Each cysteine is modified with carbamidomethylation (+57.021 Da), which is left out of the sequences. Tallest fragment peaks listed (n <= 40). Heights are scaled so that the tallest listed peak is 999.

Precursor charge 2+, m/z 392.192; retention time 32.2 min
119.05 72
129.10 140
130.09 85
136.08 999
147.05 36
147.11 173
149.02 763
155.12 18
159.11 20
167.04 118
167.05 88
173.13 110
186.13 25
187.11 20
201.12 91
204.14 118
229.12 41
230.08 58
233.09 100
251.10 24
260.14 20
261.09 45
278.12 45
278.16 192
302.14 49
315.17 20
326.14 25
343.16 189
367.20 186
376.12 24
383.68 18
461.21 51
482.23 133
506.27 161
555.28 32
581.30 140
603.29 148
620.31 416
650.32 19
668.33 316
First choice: YNDLMK
How sure: probable, 95%
Chemical formula: C34H54N8O11S
Share of listed intensity explained: 53%
Backbone bonds with an ion: 4 of 5
Protein: Structural maintenance of chromosomes protein 2 (SMC2, O95347)
Protein's organism: Homo sapiens
Observed mass: 782.369 Da
Order not shown by the fragments: D3-L4
Labelled peaks:
| m/z | ion |
|---|---|
| 136.08 | Y immonium |
| 620.31 | y5 |
| 278.16 | y2 |
| 343.16 | int. NDL |
| 147.11 | y1 |
| 506.27 | y4 |
| 603.29 | y5-17 |
| 129.10 | y1-18 |
| 201.12 | int. DL-28 |
| 130.09 | y1-17 |
| 230.08 | int. ND |
| 261.09 | b2-17 |
| 278.12 | b2 |
| 229.12 | int. DL |
| 376.12 | b3-17 |
| 260.14 | y2-18 |
| 383.68 | parent-17(2+) |

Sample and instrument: Biological source: Homo sapiens. Cleavage enzyme: trypsin. The data were collected using HCD fragmentation.